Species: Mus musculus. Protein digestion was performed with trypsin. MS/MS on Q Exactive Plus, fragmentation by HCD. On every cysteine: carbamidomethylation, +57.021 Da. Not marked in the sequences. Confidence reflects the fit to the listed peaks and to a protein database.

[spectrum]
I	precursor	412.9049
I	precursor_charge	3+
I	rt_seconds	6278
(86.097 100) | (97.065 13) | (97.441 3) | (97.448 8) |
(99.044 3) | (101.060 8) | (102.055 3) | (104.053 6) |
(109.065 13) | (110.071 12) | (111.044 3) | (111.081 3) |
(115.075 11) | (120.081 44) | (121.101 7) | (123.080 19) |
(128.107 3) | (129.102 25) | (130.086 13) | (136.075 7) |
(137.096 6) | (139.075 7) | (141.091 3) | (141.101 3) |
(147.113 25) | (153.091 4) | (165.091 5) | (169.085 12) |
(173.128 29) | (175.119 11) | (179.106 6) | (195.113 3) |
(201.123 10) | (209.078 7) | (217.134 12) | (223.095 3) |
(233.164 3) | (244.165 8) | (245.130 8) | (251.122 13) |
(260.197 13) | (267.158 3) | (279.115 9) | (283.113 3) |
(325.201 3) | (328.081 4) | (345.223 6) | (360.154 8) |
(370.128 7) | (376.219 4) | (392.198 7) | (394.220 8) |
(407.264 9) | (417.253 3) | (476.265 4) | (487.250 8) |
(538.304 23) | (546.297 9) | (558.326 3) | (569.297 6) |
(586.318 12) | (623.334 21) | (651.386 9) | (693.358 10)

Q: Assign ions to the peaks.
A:
ion	m/z
y1 +K	147.11
y2 +L	260.20
y3 +F	407.26
y4 +M	538.30
y5 +I	651.39
b4	487.25
b5 +V	586.32
y1-H2O	129.10
y1-NH3	130.09
y9-NH3^2	546.30
b5-NH3	569.30
a5	558.33
internal-IM	245.13
internal-MF-CO	251.12
internal-MF	279.12
internal-IMF	392.20
imm. L/I	86.10
imm. E	102.06
imm. M	104.05
imm. F	120.08

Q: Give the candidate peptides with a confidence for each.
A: KTEQVIMFLK
P(correct): 0.99

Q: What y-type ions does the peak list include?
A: y1, y2, y3, y4 and y5.

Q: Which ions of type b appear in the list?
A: b4 and b5.

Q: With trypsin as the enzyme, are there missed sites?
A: Yes; the enzyme missed 1, after K1.

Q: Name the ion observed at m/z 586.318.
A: The annotation at m/z 586.318 is b5, which stands for the first 5 residues (KTEQV), charge 1+.